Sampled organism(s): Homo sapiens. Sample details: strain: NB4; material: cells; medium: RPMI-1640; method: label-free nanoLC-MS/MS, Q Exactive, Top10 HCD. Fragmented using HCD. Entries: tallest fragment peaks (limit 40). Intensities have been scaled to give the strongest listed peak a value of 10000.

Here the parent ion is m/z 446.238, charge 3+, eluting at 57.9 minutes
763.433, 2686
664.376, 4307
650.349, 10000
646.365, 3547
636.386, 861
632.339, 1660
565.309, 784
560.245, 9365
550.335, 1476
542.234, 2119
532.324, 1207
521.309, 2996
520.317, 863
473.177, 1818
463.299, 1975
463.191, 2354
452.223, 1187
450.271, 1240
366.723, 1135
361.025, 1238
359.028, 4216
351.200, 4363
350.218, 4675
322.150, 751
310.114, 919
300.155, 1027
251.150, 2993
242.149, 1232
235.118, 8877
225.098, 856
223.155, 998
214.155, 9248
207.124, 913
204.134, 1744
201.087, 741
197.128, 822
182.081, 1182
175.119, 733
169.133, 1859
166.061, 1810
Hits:
1. VIHLSNLPHSGY, very strong, 99%
PTMs: none; Matched intensity: 33%; From protein: Matrin-3 (MATR3, P43243); Location: 497-508; Neutral mass: 1335.692 Da; Stretches of unproven order: V1-H3, H9-G11
Ion assignments:
763.433, 2686 <unassigned>
664.376, 4307 <b6>
650.349, 10000 <unassigned>
646.365, 3547 <b6-H2O>
636.386, 861 <unassigned>
632.339, 1660 <unassigned>
565.309, 784 <unassigned>
560.245, 9365 <y5>
550.335, 1476 <b5>
542.234, 2119 <y5-H2O>
532.324, 1207 <b5-H2O>
521.309, 2996 <unassigned>
520.317, 863 <unassigned>
473.177, 1818 <unassigned>
463.299, 1975 <b4>
463.191, 2354 <y4>
452.223, 1187 <int(HLSN)>
450.271, 1240 <unassigned>
366.723, 1135 <unassigned>
361.025, 1238 <unassigned>
359.028, 4216 <unassigned>
351.200, 4363 <unassigned>
350.218, 4675 <b3>
322.150, 751 <int(PHS)>
310.114, 919 <unassigned>
300.155, 1027 <unassigned>
251.150, 2993 <unassigned>
242.149, 1232 <unassigned>
235.118, 8877 <unassigned>
225.098, 856 <unassigned>
223.155, 998 <unassigned>
214.155, 9248 <unassigned>
207.124, 913 <unassigned>
204.134, 1744 <unassigned>
201.087, 741 <unassigned>
197.128, 822 <unassigned>
182.081, 1182 <y1>
175.119, 733 <unassigned>
169.133, 1859 <unassigned>
166.061, 1810 <unassigned>